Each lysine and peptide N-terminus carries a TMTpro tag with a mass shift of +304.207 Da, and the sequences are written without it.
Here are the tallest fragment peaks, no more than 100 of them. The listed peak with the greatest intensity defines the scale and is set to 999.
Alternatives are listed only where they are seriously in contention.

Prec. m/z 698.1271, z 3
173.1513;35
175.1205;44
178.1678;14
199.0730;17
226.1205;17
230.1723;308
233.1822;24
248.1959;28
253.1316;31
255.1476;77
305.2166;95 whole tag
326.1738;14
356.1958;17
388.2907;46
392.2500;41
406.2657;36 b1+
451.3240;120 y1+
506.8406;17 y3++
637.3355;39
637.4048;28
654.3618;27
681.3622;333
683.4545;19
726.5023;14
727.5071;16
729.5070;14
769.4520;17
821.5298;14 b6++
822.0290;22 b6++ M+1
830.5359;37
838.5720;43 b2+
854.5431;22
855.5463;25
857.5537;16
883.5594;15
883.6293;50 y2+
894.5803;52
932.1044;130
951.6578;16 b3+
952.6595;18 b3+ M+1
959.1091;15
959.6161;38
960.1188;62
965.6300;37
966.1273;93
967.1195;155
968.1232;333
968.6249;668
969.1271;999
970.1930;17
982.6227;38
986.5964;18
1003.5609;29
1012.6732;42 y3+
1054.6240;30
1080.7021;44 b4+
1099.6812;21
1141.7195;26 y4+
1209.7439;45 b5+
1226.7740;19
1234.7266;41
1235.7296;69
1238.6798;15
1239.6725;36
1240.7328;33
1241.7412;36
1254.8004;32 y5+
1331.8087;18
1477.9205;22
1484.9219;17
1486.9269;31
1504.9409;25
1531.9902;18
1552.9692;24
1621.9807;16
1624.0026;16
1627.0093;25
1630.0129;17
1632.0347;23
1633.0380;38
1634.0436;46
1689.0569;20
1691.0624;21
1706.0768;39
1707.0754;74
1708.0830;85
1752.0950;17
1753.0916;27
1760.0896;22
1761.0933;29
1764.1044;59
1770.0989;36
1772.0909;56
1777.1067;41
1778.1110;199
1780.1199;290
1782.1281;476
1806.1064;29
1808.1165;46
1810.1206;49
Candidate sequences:
1. TKLEEKK - 90%
Modifications: only the fixed ones | Matched intensity: 9% | Backbone bonds with an ion: 6 of 6 | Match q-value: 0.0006 | Protein: Microtubule-associated protein 1B (Map1b, P14873) | Protein's organism: Mus musculus | Neutral mass: 2091.359 Da | Residues the ladder does not order: none

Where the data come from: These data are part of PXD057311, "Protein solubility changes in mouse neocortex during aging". Species of origin: Mus musculus. Digest: trypsin. Tandem mass spectra were obtained on Orbitrap Exploris 480 by means of HCD fragmentation.